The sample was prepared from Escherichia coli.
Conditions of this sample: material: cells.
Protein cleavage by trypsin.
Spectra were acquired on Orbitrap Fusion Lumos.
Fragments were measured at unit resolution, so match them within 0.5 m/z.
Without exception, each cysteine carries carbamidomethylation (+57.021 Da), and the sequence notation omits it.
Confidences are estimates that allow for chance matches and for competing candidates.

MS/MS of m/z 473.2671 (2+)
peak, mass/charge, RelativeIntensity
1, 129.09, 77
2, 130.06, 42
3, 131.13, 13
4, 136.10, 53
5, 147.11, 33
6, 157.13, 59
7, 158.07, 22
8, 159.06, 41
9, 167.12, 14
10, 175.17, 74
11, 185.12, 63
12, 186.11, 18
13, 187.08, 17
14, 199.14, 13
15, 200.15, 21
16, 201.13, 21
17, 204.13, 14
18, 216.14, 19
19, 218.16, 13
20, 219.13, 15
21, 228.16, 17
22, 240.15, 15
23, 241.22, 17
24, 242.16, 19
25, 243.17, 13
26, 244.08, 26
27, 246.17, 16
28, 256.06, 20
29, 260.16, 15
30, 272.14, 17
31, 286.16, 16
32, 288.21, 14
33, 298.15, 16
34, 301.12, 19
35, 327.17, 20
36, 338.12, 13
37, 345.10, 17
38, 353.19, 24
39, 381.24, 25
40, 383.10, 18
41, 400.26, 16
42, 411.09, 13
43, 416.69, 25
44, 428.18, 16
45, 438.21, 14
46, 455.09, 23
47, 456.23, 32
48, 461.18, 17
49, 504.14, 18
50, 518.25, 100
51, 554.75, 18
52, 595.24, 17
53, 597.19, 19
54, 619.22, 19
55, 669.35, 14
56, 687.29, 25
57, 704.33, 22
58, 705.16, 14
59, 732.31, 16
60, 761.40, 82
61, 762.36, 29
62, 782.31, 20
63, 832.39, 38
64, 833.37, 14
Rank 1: LAGWGASKR (confident, 99%)
Molecular formula: C42H68N14O11 | Calculated monoisotopic mass: 944.5192 Da | Precursor error: +0.5 ppm | Explained intensity: 42% | Bonds covered: 6 of 8 | Source protein: Phosphatidylserine decarboxylase proenzyme (psd, P0A8K3) | Location: 21-29 | Measured neutral mass: 944.520 Da
Marked peaks: a2 = 157.13; imm. W = 159.06; b2-H2O = 167.12; y1 = 175.17; b2 = 185.12; b3 = 242.16; y2-NH3 = 286.16; y7^2+ = 381.24; y8^2+ = 416.69; b4 = 428.18; y4 = 461.18; y5 = 518.25; y6-NH3 = 687.29; y6 = 704.33; y7 = 761.40; y7 13C = 762.36; y8 = 832.39; y8 13C = 833.37